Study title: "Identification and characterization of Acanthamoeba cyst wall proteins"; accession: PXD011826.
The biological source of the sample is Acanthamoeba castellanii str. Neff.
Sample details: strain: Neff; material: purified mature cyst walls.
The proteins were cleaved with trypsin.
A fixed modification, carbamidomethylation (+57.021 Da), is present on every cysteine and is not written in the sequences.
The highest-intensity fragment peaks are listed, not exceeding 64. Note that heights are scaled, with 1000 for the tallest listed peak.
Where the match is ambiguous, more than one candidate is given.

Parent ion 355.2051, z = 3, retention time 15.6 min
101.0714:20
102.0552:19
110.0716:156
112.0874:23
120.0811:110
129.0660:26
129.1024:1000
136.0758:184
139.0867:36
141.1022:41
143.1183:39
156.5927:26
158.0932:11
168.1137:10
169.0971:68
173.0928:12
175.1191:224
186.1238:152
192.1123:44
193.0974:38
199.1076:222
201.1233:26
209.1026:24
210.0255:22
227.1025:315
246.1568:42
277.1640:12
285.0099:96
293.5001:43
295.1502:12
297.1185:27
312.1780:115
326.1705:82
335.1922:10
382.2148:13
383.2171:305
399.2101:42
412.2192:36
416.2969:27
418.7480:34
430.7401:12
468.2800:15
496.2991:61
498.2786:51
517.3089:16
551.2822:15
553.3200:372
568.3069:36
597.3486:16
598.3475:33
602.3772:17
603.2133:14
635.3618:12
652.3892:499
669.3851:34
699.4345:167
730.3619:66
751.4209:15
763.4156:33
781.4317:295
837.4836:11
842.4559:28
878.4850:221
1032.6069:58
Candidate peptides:
#1 GKPEVGIAHR (confidence 99%)
Molecular formula: C46H78N16O13
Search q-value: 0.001
Source protein: Hsp20/alpha crystallin superfamily protein (ACA1_323370, L8H320)
What each peak is: 102.0552: immonium E, 110.0716: immonium H, 112.0874: immonium R-NH3, 156.5927: y2 2+, 158.0932: y1-NH3, 168.1137: b2-H2O, 169.0971: b2-NH3, 175.1191: y1, 186.1238: b2, 192.1123: y3 2+, 199.1076: PE-CO internal, 209.1026: AH internal, 227.1025: PE internal, 277.1640: y5 2+, 293.5001: y8 3+, 295.1502: y2-NH3, 312.1780: y2, 326.1705: PEV internal, 382.2148: y7-H2O 2+, 383.2171: y3, 412.2192: b4, 430.7401: y8-H2O 2+, 496.2991: y4, 551.2822: b6-NH3, 553.3200: y5, 568.3069: b6, 635.3618: y6-NH3, 652.3892: y6, 763.4156: y7-H2O, 781.4317: y7, 878.4850: y8